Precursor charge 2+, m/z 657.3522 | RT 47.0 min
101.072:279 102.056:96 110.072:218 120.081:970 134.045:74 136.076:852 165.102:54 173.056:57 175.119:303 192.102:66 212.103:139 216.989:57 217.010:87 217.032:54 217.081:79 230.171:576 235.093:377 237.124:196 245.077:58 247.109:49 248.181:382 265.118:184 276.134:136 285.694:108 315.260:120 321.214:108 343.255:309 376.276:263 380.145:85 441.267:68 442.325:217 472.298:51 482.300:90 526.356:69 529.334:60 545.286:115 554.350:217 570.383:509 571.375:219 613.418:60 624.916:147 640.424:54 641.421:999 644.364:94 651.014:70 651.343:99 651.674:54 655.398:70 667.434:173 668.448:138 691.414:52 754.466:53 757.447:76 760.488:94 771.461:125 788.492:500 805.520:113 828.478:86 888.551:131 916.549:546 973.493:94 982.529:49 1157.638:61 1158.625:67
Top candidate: [TMT6plex]-LVQAFQYTD
Match confidence: very strong
Modified residues: a TMT 6/10/11-plex tag on the N-terminus; Share of listed intensity explained: 61%; Backbone bonds with an ion: 8 of 8; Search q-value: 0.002; Observed mass: 1312.690 Da
Peak labels: b4 (641.421); Imm-F (120.081); Imm-Y (136.076); cleaved tag (230.171); b6 (916.549); b3 (570.383); b5 (788.492); y2 (235.093); b1 (343.255); Imm-Q (101.072); b2 (442.325); internal YT-CO (237.124); internal YT (265.118); internal FQ (276.134); a6 (888.551); b5-NH3 (771.461); a1 (315.260); y3-H2O (380.145); y2-H2O (217.081); y1 (134.045); internal YT-H2O (247.109)

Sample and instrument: In terms of species, the sample is from Rattus norvegicus. Experimental condition: material: adenohypophysis; multiplexed conditions: negative control and GnRH (gonadorelin) treated. Enzymatic digestion was performed using trypsin. The peptide ions were fragmented by HCD; the mass spectrometer was Q Exactive HF.